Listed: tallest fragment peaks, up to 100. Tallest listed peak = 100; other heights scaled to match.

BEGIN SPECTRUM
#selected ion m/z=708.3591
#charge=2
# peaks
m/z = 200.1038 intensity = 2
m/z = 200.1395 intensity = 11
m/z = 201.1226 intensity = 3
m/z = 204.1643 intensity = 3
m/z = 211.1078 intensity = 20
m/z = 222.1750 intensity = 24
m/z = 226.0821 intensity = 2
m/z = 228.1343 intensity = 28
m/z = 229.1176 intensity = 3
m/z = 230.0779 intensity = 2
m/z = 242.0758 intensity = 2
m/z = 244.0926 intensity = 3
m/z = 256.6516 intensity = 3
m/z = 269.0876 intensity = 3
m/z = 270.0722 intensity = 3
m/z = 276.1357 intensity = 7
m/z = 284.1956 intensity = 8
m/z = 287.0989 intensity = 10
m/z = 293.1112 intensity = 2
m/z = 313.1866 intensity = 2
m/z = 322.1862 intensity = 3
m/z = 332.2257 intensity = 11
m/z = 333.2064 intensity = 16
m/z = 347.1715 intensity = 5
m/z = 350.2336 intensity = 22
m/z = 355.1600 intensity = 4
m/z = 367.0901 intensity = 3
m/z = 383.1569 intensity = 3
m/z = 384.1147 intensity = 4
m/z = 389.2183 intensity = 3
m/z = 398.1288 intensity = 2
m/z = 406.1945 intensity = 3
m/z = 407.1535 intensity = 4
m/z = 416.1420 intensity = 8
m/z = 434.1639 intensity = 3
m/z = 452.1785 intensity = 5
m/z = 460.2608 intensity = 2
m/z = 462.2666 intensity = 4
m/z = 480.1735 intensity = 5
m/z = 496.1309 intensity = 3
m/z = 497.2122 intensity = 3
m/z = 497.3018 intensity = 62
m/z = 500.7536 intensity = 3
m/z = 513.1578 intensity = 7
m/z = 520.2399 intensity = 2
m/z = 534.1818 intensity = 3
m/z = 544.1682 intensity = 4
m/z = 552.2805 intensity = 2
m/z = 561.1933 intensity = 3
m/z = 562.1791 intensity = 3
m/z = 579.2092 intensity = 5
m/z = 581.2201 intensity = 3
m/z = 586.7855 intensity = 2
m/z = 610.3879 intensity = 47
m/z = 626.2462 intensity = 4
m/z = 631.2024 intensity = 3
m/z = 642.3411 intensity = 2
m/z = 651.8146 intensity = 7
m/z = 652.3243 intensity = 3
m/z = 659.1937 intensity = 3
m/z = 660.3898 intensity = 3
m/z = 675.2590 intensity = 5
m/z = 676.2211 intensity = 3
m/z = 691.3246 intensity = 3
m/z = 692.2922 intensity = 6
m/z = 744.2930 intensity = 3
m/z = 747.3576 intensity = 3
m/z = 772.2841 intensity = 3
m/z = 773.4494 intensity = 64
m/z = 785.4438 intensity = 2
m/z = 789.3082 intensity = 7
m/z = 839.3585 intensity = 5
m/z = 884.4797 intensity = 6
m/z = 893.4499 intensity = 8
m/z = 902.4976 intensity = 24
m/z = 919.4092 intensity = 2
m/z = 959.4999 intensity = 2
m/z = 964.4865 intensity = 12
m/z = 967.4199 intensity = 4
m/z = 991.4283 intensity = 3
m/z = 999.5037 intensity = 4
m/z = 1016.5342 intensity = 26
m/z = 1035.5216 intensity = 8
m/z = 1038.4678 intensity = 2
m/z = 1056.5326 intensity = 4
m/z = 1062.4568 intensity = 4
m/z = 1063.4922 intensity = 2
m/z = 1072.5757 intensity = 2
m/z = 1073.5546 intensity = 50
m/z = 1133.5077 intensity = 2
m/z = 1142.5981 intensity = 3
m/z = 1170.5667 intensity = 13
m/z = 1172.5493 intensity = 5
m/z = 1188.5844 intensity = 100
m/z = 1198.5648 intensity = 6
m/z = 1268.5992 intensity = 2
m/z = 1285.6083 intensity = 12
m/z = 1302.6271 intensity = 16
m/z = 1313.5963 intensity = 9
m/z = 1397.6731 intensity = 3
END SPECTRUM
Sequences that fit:
1. LNDGNEYLFQAK[Label:2H(4)]	0.99
Modifications: a SILAC label on K12; Molecular formula: C63H90[2H]4N16O21; Theoretical neutral mass: 1414.7031 Da; Precursor mass error: +0.4 ppm; Matched intensity: 74%; Cleavages seen: 10 of 11; Source protein: Spectrin beta chain, non-erythrocytic 1 (SPTBN1, Q01082); Location: 2279-2290; Species: Homo sapiens; Neutral mass: 1414.704 Da; Order not shown by the fragments: A11-K12
Annotation: internal QA (200.1038); a2 (200.1395); y2-H2O (204.1643); b2-NH3 (211.1078); y2 (222.1750); internal NE-H2O (226.0821); b2 (228.1343); internal ND (230.0779); internal NE (244.0926); internal FQ (276.1357); internal NDG (287.0989); internal EY (293.1112); y3-H2O (332.2257); y3-NH3 (333.2064); internal FQA (347.1715); y3 (350.2336); b4-NH3 (383.1569); internal LFQ (389.2183); internal EYL (406.1945); internal NEY (407.1535); internal DGNE (416.1420); internal LFQA (460.2608); y4 (497.3018); internal NEYL (520.2399); internal YLFQ (552.2805); y5 (610.3879); b6-NH3 (626.2462); y11²⁺ (651.8146); y11²⁺ 13C (652.3243); y6 (773.4494); b7-NH3 (789.3082); y7-H2O (884.4797); y7 (902.4976); b8 (919.4092); y8-NH3 (999.5037); y8 (1016.5342); y9-NH3 (1056.5326); y9 (1073.5546); y10-H2O (1170.5667); y10 (1188.5844); y11-NH3 (1285.6083); y11 (1302.6271)

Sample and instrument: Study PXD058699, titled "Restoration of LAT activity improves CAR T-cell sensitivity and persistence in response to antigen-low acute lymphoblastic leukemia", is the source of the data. The sample derives from Homo sapiens. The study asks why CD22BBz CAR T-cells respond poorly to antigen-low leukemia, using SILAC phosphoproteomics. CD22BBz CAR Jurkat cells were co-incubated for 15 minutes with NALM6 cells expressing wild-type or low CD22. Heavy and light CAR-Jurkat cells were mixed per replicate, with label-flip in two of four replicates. The proteins had been digested by trypsin. Measurements were performed with Q Exactive HF-X as the instrument. These are deconvoluted peaks, so an ion of higher charge, the precursor included, can appear at its 1+ m/z.